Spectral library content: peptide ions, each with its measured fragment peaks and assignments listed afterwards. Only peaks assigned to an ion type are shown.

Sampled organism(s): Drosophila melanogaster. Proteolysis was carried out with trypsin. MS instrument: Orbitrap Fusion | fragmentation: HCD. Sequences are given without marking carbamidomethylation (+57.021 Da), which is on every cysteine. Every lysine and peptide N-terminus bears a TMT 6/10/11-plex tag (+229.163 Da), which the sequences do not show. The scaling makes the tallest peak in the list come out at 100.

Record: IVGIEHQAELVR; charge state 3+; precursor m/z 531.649
110.0712 100 immonium H
158.0921 5 y1-17
175.1187 24 y1
185.1645 2 int LV-28
200.1027 2 int QA
201.0867 4 int AE
213.1595 2 int LV
230.1696 14 cleaved tag
243.1333 2 int IE
249.0977 7 int EH-18
257.1603 6 y2-17
266.1241 5 int HQ
267.1082 5 int EH
314.1704 4 int AEL
315.2585 8 a1
329.1450 5 int QAE
343.2535 17 b1
349.2021 2 y6-18^2
370.2442 3 y3-17
387.2708 10 y3
414.3273 2 a2
426.7372 4 y7^2
439.7678 9 b6^2
442.3222 11 b2
466.2043 2 int EHQA
499.3436 52 b3
503.7971 6 b7^2
516.3132 8 y4
525.9728 2 parent-17^3
539.3161 3 b8^2
584.4327 13 a4
587.3501 35 y5
595.3233 2 b9-17^2
603.8367 4 b9^2
612.4274 29 b4
697.3980 6 y6-18
698.3813 13 y6-17
713.4753 10 a5
715.4084 33 y6
741.4701 44 b5
850.5325 2 a6
852.4672 11 y7
878.5286 4 b6
981.5098 4 y8
1151.6136 2 y10
Conf.: near certain, 99%

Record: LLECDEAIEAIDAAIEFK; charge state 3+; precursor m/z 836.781
120.0808 66 immonium F
230.1703 52 cleaved tag
343.2552 40 b1
376.2756 39 y1
523.3442 40 y2
652.3868 61 y3
765.4692 30 y4
989.4849 50 b6
1060.5204 100 b7
1173.6051 55 b8
1302.6431 23 b9
Conf.: near certain, 99%

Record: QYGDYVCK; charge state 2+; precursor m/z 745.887
133.0428 2 immonium C(cam)
136.0753 8 immonium Y
230.1694 100 cleaved tag
330.2328 27 a1
336.1182 7 int YGD
358.2278 47 b1
376.2750 20 y1
493.2964 8 a2
499.1806 3 int YGDY
521.2909 13 b2
536.3055 40 y2
578.3115 5 b3
635.3735 16 y3
676.3114 4 b4-17
693.3392 64 b4
736.8842 2 parent-18^2
737.3752 6 parent-17^2
798.4370 32 y4
828.4081 8 a5
856.4026 31 b5
913.4632 6 y5
927.4747 7 a6
955.4703 19 b6
970.4843 19 y6
1087.5067 3 a7
1115.4984 5 b7
1133.5475 27 y7
Conf.: near certain, 99%

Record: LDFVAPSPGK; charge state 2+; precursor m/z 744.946
120.0808 3 immonium F
141.1020 4 int AP-28
169.0969 3 int AP
230.1696 88 cleaved tag
235.1069 3 int DF-28
256.1280 3 int APS
263.1025 4 int DF
315.2585 14 a1
343.2533 22 b1
362.1707 3 int DFV
376.2750 25 y1
433.2963 4 y2
458.2806 91 b2
530.3491 90 y3
577.3547 17 a3
599.3704 3 y4-18
605.3486 74 b3
617.3796 19 y4
676.4216 27 a4
696.4205 6 y5-18
704.4174 58 b4
714.4338 100 y5
735.9368 4 parent-18^2
747.4578 8 a5
775.4544 52 b5
785.4711 53 y6
872.5061 3 b6
884.5399 13 y7
931.5414 4 a7
959.5391 10 b7
1031.6064 11 y8
1146.6401 12 y9
Conf.: near certain, 99%

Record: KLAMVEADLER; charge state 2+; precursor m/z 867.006
112.0869 12 immonium R-17
175.1187 64 y1
230.1698 97 cleaved tag
415.1831 9 int VEAD
417.2454 94 y3
501.3344 11 b5^2
559.4340 18 a1
565.8548 32 b6^2
587.4275 34 b1
601.3730 10 b7^2
603.3086 31 y5
658.8857 100 b8^2
700.5160 9 b2
715.4266 9 b9^2
771.5507 12 b3
779.9498 9 b10^2
858.4938 12 parent-17^2
902.5917 21 b4
1001.6473 8 b5
1033.4960 16 y9
1130.6979 23 b6
1146.5773 33 y10
1316.7631 46 b8
1558.8945 10 b10
Conf.: near certain, 99%

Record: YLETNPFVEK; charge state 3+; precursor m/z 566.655
120.0807 20 immonium F
217.1335 47 int PF-28
230.1699 34 cleaved tag
245.1282 17 int PF
365.2383 13 a1
376.2751 63 y1
393.2334 29 b1
487.3074 19 y2-18
505.3179 72 y2
604.3858 100 y3
635.3599 48 b3
718.3995 23 b4-18
736.4083 28 b4
751.4547 16 y4
822.4565 20 a5
832.4396 15 b5-18
850.4484 72 b5
Conf.: near certain, 99%